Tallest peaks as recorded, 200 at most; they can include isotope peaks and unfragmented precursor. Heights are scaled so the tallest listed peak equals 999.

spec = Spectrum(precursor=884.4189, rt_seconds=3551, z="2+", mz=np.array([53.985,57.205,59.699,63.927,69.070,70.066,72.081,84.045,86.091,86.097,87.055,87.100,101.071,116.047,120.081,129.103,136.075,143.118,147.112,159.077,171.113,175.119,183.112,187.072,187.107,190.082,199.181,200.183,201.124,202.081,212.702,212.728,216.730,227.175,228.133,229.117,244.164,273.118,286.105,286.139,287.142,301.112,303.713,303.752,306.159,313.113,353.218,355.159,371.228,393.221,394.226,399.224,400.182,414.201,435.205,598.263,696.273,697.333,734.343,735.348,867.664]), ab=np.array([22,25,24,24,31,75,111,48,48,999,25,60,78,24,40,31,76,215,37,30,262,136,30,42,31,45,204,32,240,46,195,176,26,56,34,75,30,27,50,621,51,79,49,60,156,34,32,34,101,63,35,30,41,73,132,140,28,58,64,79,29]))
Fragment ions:
ion	m/z
y1 +R	175.119
y2 +M	306.159
y3 +E	435.205
y4 +Y	598.263
y5 +V	697.333
b2 +GL	171.113
b3 +D	286.139
b4 +I	399.224
a2	143.118
a4	371.228
int(LD-CO)	201.124
int(NS)	202.081
int(IN)	228.133
int(LD)	229.117
imm(V)	72.081
imm(E-H2O)	84.045
imm(L/I)	86.097
imm(N)	87.055
imm(Q)	101.071
imm(Y)	136.075
imm(L/I) isotope	87.100
b3 isotope	287.142
Suggested sequence: GLDINSQDIDVYEMR
Match confidence: 99%
Calculated monoisotopic mass: 1766.8145 Da
Precursor mass error: +4.9 ppm
Protein: ATPase component (PstB) (FTRO_0013610, A0A3F3GZ30)
Protein positions: 99-113
Taxon: Fructobacillus tropaeoli
Stretches of unproven order: G1-L2, N5-D10

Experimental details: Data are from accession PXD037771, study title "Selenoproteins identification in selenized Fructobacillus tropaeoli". In terms of species, the sample is from Fructobacillus tropaeoli. Experimental condition: strain: CRL 2034; material: cell-free extract; medium: MRSf; time: 24 h growth; extract: size-exclusion chromatography selenium peak fraction, trypsin digest. The proteins had been digested by trypsin. The spectra come from Q Exactive HF, and fragmentation was by HCD.